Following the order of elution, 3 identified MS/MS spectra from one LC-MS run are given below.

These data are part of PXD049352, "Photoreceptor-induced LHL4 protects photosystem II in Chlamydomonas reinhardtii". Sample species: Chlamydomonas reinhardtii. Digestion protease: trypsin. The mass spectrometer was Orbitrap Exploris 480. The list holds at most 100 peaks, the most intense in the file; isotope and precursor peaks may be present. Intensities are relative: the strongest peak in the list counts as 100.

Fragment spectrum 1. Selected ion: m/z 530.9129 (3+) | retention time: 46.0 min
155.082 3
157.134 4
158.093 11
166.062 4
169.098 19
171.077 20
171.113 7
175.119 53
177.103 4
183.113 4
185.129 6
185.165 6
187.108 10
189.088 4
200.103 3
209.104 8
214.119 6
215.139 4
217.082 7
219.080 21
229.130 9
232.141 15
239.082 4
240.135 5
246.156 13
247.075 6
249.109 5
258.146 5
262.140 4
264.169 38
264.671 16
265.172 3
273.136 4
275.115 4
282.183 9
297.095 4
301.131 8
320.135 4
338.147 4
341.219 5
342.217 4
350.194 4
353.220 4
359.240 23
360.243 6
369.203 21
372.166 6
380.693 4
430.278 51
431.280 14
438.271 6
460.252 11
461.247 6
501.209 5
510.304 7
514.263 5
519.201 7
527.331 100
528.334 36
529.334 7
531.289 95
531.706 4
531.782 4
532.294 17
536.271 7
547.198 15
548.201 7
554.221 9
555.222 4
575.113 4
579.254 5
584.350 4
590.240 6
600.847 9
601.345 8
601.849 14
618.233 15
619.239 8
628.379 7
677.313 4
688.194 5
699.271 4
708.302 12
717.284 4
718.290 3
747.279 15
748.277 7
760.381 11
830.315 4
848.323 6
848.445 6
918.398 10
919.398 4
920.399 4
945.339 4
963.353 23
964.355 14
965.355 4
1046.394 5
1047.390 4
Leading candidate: DMYHAETDTPALAR
Reliability: 0.99
Peak identities: {"527.331": "y5+", "175.119": "y1+", "430.278": "y4+", "264.169": "y5++", "528.334": "y5+ iso1", "963.353": "b8+", "359.240": "y3+", "219.080": "a2+", "169.098": "internal PA", "264.671": "y5++ iso1", "747.279": "b6+", "547.198": "b4+", "618.233": "b5+", "964.355": "b8+ iso1", "431.280": "y4+ iso1", "246.156": "y2+", "158.093": "y1-NH3+", "229.130": "y2-NH3+", "282.183": "internal PAL", "301.131": "internal YH", "209.104": "internal HA", "619.239": "b5+ iso1", "628.379": "y6+", "217.082": "internal TD", "748.277": "b6+ iso1", "519.201": "a4+", "510.304": "y5-NH3+", "529.334": "y5+ iso2", "548.201": "b4+ iso1", "360.243": "y3+ iso1", "590.240": "a5+", "848.323": "b7+", "372.166": "internal YHA", "185.129": "internal AL", "247.075": "b2+", "501.209": "internal YHAE", "1046.394": "b9-H2O+", "830.315": "b7-H2O+", "353.220": "internal PALA", "273.136": "internal YH-CO", "157.134": "internal AL-CO", "965.355": "b8+ iso2", "320.135": "internal HAE-H2O", "189.088": "internal TD-CO", "338.147": "internal HAE", "342.217": "y3-NH3+", "1047.390": "b9-H2O+ iso1", "945.339": "b8-H2O+", "265.172": "y5++ iso2"}

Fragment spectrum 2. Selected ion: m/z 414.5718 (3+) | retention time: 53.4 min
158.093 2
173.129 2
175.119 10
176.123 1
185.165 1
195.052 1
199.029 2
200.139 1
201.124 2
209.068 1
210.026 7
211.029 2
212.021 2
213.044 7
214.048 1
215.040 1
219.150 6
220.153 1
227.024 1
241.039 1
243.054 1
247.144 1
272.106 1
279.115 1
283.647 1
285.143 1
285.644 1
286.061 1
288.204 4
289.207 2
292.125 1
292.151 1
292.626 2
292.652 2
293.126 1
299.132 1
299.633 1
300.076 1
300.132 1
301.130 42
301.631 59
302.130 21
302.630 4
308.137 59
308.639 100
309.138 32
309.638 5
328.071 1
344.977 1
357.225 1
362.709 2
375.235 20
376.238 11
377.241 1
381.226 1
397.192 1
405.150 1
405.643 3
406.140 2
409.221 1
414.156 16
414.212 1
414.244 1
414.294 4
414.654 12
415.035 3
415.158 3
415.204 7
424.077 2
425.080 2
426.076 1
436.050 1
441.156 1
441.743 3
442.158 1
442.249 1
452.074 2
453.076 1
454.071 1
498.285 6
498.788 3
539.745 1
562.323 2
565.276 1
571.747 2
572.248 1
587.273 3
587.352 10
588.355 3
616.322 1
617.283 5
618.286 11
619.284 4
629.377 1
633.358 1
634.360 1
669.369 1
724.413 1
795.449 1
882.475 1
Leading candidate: FVLSAHPTTLR
Reliability: 0.90
Peak identities: {"175.119": "y1+", "587.352": "y5+", "219.150": "a2+", "498.285": "y9++", "288.204": "y2+", "498.788": "y9++ iso1", "441.743": "y8++", "588.355": "y5+ iso1", "362.709": "y6++", "158.093": "y1-NH3+", "289.207": "y2+ iso1", "176.123": "y1+ iso1", "220.153": "a2+ iso1", "724.413": "y6+", "247.144": "b2+", "882.475": "y8+", "795.449": "y7+"}

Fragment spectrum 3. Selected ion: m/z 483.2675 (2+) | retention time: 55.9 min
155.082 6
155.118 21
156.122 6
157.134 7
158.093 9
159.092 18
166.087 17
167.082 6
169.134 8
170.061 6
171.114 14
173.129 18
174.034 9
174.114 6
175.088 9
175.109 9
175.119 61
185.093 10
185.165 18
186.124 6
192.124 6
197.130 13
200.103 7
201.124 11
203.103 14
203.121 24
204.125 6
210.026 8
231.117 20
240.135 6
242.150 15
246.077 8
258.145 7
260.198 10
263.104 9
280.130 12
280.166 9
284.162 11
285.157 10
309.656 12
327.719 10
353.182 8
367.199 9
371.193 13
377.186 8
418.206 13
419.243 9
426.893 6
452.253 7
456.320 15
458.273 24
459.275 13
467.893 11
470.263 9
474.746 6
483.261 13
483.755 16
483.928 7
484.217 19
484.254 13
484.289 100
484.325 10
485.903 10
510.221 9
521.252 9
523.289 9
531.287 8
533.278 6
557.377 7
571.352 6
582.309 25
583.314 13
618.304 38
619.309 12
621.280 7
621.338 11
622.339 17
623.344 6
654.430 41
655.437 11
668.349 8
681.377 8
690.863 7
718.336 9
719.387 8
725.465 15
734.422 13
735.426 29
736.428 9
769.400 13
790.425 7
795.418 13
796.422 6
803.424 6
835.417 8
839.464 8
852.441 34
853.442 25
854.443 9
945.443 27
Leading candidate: IGNVYMLR
Reliability: 0.99
Peak identities: {"175.119": "y1+", "852.441": "y7+", "853.442": "y7+ iso1", "582.309": "y4+", "171.114": "b2+", "583.314": "y4+ iso1", "418.206": "y7-NH3++", "795.418": "y6+", "285.157": "b3+", "158.093": "y1-NH3+", "854.443": "y7+ iso2", "419.243": "y3+", "367.199": "b4-NH3+", "681.377": "y5+", "835.417": "y7-NH3+", "377.186": "internal NVY", "796.422": "y6+ iso1"}